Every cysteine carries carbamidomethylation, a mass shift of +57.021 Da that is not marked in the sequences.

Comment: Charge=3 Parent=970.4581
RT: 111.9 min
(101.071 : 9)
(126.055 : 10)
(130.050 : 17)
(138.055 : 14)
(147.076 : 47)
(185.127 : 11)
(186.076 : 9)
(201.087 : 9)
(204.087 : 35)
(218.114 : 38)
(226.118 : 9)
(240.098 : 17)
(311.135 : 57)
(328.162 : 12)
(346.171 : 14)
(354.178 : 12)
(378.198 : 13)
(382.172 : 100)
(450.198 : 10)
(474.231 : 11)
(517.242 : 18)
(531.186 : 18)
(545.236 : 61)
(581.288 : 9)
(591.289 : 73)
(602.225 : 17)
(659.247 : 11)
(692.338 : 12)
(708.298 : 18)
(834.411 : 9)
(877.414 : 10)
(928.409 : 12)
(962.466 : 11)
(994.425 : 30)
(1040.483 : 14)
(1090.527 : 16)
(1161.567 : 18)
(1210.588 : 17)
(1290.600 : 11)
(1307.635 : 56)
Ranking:
- QQAAYYGQTPGPGGPQPPPTQQGQQQAQ as its M+1 isotope, 0.60
- Q[Deamidated]QAAYYGQTPGPGGPQPPPTQQGQQQAQ, 0.25
Deamidation and a 13C precursor both add about 1 Da.
Annotated peaks for the leading candidate:
  101.07 a1
  130.05 y1-17
  147.08 y1
  201.09 y2-17
  218.11 y2
  226.12 internal-PQ
  240.10 b2-17
  311.14 b3-17
  328.16 b3
  346.17 y3
  382.17 b4-17
  450.20 internal-YGQT
  474.23 y4
  545.24 b5-17
  708.30 b6-17
  994.43 b9-17
  1210.59 y11
  1290.60 y12-17
  1307.64 y12

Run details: Species sampled: Homo sapiens. Recorded for this sample: material: cells; strain: 143B.TK- and its rho0 derivative (mixed); method: SILAC labelling, Q Exactive; silac mix: rho0 cells versus parental 143B.TK- cells. Fragmentation used: HCD.